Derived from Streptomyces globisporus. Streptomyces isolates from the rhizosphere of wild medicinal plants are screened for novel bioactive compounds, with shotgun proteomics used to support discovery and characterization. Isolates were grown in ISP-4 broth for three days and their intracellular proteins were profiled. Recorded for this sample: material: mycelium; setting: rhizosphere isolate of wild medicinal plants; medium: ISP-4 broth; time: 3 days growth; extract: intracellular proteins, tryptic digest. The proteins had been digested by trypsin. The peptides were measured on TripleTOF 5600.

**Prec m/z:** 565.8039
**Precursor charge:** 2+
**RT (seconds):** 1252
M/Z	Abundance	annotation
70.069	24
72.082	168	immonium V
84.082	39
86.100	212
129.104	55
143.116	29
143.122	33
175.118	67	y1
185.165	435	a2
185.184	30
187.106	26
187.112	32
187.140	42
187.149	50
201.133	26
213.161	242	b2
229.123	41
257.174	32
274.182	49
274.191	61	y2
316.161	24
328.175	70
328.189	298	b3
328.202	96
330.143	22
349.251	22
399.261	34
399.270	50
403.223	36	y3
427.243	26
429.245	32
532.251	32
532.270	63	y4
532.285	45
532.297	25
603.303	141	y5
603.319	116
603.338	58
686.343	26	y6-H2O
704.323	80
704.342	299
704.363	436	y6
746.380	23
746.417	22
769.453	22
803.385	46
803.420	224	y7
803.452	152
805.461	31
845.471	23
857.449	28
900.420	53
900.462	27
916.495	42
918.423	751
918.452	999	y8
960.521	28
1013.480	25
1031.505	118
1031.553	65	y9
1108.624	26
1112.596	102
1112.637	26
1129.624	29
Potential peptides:
* VLDVTAEEVR (99%)
Elemental formula: C48H83N13O18 | Monoisotopic mass: 1129.5979 Da | Precursor error: -4.1 ppm | Intensity explained: 50% | Bond coverage: 9 of 9 | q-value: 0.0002